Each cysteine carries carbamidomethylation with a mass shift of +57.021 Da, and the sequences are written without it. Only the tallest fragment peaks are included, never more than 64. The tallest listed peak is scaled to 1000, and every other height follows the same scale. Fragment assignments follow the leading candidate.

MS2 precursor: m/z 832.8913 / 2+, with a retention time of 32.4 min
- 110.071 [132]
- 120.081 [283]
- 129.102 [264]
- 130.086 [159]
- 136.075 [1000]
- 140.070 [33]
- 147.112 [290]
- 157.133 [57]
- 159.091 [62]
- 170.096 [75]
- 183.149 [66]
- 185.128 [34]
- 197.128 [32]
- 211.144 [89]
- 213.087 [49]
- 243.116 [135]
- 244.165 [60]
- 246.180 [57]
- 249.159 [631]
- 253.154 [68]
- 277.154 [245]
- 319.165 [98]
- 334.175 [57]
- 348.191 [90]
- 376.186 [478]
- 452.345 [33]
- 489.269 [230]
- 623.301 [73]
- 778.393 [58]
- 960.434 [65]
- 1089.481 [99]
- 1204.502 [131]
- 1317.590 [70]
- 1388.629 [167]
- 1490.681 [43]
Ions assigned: 147.11 -> y(1); 1089.48 -> y(9); 1204.50 -> y(10); 1317.59 -> y(11); 1388.63 -> y(12); 277.15 -> b(2); 348.19 -> b(3); 129.10 -> y(1)-H2O; 130.09 -> y(1)-NH3; 249.16 -> a(2); 157.13 -> internal-IA-CO; 185.13 -> internal-IA; 120.08 -> Imm-F; 136.08 -> Imm-Y; 159.09 -> Imm-W
Best match: YIALDEWAGCFGIK with a sodium ion in place of a proton (+21.982 Da) (unlocalised) (confidence 40%)
Observed mass: 1663.768 Da

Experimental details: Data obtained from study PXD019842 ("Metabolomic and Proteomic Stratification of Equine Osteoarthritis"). Sampled organism(s): Equus caballus. Recorded for this sample: material: synovial fluid; extract: ProteoMiner depleted. Proteolysis: trypsin. Instrument: Q Exactive.